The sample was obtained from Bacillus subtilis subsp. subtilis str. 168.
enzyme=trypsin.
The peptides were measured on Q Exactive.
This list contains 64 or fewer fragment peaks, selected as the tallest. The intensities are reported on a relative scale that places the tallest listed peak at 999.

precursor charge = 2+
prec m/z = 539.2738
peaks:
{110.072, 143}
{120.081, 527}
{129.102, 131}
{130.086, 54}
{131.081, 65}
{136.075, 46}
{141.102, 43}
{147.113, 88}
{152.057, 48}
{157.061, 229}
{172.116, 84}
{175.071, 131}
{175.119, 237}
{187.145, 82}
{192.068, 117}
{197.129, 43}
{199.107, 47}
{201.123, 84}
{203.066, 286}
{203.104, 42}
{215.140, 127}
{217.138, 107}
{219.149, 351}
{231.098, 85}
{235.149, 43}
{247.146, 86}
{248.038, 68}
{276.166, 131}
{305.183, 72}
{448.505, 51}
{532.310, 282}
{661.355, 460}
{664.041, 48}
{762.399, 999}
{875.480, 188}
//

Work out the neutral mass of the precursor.
In daltons, 1076.533, from (m/z − 1.00728) × 2.

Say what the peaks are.
y1 +K	147.11
y4 +EQK	532.31
y5 +E	661.36
y6 +T	762.40
y7 +L	875.48
b2 +SD	203.07
y1-H2O	129.10
y1-NH3	130.09
a2	175.07
int. LT-CO	187.15
int. LT-H2O	197.13
int. TE-CO	203.10
int. LT	215.14
int. TE	231.10

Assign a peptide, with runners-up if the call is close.
SDLTEEQKK
Confidence: very high
Also possible: none